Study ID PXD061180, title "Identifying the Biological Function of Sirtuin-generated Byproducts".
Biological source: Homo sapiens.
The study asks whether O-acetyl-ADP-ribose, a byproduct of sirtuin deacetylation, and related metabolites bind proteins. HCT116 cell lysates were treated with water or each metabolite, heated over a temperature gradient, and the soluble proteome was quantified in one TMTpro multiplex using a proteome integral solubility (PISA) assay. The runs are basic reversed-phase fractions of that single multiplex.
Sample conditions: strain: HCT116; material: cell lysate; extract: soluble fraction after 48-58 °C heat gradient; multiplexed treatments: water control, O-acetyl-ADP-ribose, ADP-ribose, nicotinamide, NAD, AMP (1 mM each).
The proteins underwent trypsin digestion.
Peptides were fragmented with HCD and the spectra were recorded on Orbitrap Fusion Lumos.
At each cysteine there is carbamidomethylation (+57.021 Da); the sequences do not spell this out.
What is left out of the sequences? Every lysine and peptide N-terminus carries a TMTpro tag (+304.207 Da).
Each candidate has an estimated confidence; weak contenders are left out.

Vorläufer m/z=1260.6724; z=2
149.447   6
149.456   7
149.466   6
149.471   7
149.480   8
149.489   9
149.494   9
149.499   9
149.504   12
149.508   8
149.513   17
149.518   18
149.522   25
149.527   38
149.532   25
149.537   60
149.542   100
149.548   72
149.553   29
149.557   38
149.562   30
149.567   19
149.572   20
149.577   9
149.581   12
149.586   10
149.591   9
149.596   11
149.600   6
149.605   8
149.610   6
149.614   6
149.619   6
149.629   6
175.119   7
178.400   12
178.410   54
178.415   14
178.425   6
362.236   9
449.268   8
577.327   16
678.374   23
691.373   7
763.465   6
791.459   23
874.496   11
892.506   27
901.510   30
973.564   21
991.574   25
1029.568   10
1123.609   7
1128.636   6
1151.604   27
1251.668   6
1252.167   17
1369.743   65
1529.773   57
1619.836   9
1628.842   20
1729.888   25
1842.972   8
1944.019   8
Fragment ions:
175.119	y1 +R
691.373	y6
901.510	y8 +PL
1029.568	y9 +Q
1128.636	y10 +V
1369.743	y13 +PGS
1529.773	y14 +C
1628.842	y15 +V
1729.888	y16 +T
1842.972	y17 +L
1944.019	y18 +T
362.236	b1 +G
449.268	b2 +S
577.327	b3 +Q
678.374	b4 +T
791.459	b5 +L
892.506	b6 +T
991.574	b7 +V
1151.604	b8 +C
1619.836	b13
874.496	b6-H2O
973.564	b7-H2O
763.465	a5
1123.609	a8
1251.668	precursor-H2O^2+
1252.167	precursor-NH3^2+
Sequence: GSQTLTVCPGSVQPLSSQTLR
Reliability: confident, 99%
Mods: only the fixed ones; Formula: C100[13C]7H183N29[15N]2O36S; Calculated mass: 2519.3338 Da; Precursor mass error: -1.4 ppm; Intensity explained: 39%; From protein: Chondroitin sulfate proteoglycan 4 (CSPG4, Q6UVK1); Location: 1586-1606; Organism: Homo sapiens; Residues whose order the peaks leave open: P9-S11, P14-L15, S16-L20